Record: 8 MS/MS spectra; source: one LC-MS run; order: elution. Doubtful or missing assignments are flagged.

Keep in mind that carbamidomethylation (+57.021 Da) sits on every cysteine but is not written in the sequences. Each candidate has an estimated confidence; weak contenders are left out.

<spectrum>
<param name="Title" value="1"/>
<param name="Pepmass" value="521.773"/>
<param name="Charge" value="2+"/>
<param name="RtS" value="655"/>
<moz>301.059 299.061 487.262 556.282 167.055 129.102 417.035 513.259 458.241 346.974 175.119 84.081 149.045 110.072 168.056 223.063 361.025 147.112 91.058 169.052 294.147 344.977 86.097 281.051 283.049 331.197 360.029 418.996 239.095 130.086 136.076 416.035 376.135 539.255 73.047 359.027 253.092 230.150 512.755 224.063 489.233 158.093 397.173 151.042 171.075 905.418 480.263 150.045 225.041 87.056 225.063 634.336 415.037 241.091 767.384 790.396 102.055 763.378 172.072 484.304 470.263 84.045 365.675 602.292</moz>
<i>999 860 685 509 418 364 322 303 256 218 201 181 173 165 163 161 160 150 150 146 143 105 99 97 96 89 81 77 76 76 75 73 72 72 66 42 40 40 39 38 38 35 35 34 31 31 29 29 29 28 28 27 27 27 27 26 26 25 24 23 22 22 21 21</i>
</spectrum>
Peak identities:
y1 +R: 175.12
y4 +PNT: 487.26
y5 +D: 602.29
b2 +NG: 172.07
b5 +LRD: 556.28
b7 +PN: 767.38
y1-NH3: 158.09
b5-NH3: 539.26
a1: 87.06
parent-NH3^2: 513.26
L/I immonium: 86.10
Putative peptide: NGLRDPNTR
Assignment confidence: moderate

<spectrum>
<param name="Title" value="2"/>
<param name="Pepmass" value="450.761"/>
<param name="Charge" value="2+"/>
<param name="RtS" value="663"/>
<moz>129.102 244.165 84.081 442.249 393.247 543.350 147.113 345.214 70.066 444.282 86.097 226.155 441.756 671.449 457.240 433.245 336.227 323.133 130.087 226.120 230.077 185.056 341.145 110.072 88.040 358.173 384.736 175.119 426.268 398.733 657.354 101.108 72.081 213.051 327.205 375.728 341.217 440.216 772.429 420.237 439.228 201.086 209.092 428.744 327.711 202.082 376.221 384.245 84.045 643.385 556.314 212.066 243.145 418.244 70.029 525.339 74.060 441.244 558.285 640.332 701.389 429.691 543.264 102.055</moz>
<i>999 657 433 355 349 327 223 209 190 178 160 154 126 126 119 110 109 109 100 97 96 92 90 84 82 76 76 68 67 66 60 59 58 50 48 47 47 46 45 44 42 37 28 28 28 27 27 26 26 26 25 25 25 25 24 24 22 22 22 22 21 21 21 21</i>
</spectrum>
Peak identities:
y1 +K: 147.11
y2 +P: 244.17
b2 +KP: 226.16
b6: 657.35
y1-H2O: 129.10
y1-NH3: 130.09
b6-NH3: 640.33
a1: 101.11
parent-H2O^2: 441.76
parent-NH3^2: 442.25
internal-PKT: 327.21
P immonium: 70.07
T immonium: 74.06
K-NH3 immonium: 84.08
D immonium: 88.04
Putative peptide: KPKTDSPK
Assignment confidence: weak

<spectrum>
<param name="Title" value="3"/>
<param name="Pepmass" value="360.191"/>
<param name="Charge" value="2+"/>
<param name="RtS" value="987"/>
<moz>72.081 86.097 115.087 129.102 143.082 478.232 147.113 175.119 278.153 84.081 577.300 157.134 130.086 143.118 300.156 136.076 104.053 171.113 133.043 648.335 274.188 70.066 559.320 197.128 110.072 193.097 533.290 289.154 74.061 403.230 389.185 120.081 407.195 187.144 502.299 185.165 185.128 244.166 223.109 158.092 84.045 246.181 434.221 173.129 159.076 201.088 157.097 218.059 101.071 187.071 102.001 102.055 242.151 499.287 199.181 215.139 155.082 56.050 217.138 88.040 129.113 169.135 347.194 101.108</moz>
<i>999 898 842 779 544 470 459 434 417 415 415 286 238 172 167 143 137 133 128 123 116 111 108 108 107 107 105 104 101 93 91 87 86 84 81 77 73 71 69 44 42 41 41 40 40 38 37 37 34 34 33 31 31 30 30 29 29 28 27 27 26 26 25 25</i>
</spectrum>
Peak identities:
y1 +K: 147.11
y2 +M: 278.15
y3 +E: 407.20
y4 +A: 478.23
y5 +V: 577.30
y5^2: 289.15
y6 +A: 648.34
b2 +AA: 143.08
b3 +V: 242.15
y1-H2O: 129.10
y1-NH3: 130.09
y3-H2O: 389.19
a2: 115.09
internal-AV-CO: 143.12
internal-AV: 171.11
internal-AE: 201.09
internal-VAE: 300.16
V immonium: 72.08
E-H2O immonium: 84.05
K-NH3 immonium: 84.08
K immonium: 101.11
E immonium: 102.06
M immonium: 104.05
Putative peptide: AAVAEMK
Assignment confidence: strong
Chemical formula: C30H54N8O10S

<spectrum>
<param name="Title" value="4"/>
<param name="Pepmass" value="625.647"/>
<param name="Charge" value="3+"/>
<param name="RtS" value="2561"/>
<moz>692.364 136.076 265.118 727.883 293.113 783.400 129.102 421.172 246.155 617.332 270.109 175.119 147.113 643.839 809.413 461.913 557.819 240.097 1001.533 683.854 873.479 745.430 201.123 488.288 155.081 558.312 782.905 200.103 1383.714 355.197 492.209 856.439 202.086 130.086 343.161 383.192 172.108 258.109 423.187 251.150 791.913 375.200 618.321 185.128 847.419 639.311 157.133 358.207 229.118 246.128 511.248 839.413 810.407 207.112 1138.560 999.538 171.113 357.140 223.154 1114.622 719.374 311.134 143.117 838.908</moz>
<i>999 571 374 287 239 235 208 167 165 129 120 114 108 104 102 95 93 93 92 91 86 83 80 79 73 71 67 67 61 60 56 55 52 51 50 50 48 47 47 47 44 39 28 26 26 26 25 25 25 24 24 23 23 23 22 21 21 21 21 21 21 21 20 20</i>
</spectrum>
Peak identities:
y1 +R: 175.12
y2 +A: 246.16
y3 +E: 375.20
y4 +I: 488.29
y11^2: 643.84
y12 +P: 1383.71
y12^2: 692.36
y13^2 +A: 727.88
y14^2 +Q: 791.91
y15^2 +E: 856.44
b2 +YE: 293.11
b3 +Q: 421.17
b4 +A: 492.21
y12-NH3^2: 683.85
y13-NH3^2: 719.37
y14-H2O^2: 782.91
y14-NH3^2: 783.40
a2: 265.12
internal-QA-CO: 172.11
internal-QA: 200.10
internal-DI-CO: 201.12
internal-DI: 229.12
internal-EQ-H2O: 240.10
internal-EQ: 258.11
internal-NDI: 343.16
internal-PNDIQA: 639.31
Y immonium: 136.08
Putative peptide: YEQAPNDIQAKEIEAR
Assignment confidence: very strong
Chemical formula: C80H127N23O29

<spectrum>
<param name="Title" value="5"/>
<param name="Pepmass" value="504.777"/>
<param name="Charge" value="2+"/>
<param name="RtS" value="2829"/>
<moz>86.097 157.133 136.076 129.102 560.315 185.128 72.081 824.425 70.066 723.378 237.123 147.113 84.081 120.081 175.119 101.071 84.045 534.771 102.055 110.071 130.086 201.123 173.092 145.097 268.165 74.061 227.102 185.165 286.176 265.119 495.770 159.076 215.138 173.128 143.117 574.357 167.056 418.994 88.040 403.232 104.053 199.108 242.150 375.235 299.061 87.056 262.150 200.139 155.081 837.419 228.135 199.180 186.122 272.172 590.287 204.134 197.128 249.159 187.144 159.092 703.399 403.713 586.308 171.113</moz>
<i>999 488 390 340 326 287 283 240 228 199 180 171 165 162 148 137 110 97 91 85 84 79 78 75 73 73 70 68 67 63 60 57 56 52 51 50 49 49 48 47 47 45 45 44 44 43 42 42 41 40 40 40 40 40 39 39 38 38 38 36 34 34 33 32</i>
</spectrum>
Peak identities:
y1 +R: 175.12
y2 +S: 262.15
y3 +L: 375.24
y5 +GQ: 560.32
y6 +Y: 723.38
y7 +T: 824.43
b2 +AL: 185.13
b3 +T: 286.18
y7-H2O^2: 403.71
b3-H2O: 268.17
a2: 157.13
parent-H2O^2: 495.77
internal-LS-CO: 173.13
internal-LT-CO: 187.14
internal-LT-H2O: 197.13
internal-LS: 201.12
internal-LT: 215.14
internal-TY-CO: 237.12
internal-QL: 242.15
internal-TY: 265.12
T immonium: 74.06
Q-NH3 immonium: 84.05
L/I immonium: 86.10
Q immonium: 101.07
Y immonium: 136.08
Putative peptide: ALTYGQLSR
Assignment confidence: strong
Chemical formula: C44H73N13O14

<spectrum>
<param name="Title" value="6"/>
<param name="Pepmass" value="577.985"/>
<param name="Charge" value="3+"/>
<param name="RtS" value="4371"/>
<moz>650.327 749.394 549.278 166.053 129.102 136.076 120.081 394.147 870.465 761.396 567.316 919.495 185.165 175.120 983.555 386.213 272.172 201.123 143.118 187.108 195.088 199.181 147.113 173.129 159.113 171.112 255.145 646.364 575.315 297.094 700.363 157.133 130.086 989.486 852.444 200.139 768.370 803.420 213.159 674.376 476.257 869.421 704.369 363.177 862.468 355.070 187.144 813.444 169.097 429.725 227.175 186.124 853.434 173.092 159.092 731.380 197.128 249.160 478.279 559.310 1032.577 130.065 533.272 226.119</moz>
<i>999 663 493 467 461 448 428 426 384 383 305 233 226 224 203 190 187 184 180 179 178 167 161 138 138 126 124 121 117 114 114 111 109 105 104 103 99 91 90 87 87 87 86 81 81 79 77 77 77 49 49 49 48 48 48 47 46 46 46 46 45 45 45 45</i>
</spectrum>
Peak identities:
y1 +R: 175.12
y2 +P: 272.17
y3 +N: 386.21
y4 +Y: 549.28
y5 +T: 650.33
y6 +V: 749.39
y7 +I: 862.47
b2 +GK: 186.12
b9: 870.47
b10 +I: 983.56
y6-H2O: 731.38
b2-NH3: 169.10
b3-H2O: 255.15
b9-H2O: 852.44
b9-NH3: 853.43
Y immonium: 136.08
Putative peptide: GKSVNEALAIVTYNPR
Assignment confidence: very strong
Chemical formula: C76H126N22O24

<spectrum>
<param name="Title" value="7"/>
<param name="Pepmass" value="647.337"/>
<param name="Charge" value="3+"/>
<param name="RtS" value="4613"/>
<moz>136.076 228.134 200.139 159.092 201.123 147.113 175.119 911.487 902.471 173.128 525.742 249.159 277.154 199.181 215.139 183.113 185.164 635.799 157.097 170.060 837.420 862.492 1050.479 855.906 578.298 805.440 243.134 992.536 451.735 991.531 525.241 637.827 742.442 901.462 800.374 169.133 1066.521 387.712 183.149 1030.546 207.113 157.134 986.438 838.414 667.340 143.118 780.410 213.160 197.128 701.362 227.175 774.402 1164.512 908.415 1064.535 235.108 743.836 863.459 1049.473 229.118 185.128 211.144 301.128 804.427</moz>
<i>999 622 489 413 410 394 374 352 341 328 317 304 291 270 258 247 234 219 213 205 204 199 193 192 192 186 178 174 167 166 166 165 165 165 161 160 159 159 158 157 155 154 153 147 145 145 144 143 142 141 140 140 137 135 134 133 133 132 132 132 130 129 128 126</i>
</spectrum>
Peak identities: none made
Putative peptide: none found

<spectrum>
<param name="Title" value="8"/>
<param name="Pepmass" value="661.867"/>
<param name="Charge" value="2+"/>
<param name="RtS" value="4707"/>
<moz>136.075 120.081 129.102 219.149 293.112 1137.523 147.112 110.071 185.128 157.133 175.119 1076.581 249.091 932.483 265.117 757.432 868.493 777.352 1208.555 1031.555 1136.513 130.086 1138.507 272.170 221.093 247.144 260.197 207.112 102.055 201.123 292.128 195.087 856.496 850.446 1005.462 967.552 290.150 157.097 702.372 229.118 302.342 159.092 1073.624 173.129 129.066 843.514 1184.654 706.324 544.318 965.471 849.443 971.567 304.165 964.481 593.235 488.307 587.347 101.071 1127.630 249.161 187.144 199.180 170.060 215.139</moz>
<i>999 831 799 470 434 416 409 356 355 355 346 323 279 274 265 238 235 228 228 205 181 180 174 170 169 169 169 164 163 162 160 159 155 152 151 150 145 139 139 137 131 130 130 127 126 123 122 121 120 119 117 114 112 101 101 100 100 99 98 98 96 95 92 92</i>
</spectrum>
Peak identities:
y1 +R: 175.12
y4 +IQQ: 544.32
y6 +NV: 757.43
y7 +V: 856.50
y9 +GY: 1076.58
b2 +FV: 247.14
b3 +G: 304.17
a2: 219.15
Q immonium: 101.07
F immonium: 120.08
Y immonium: 136.08
Putative peptide: FVGYVNVIQQR
Assignment confidence: moderate

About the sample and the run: Proteins were cut into peptides with trypsin.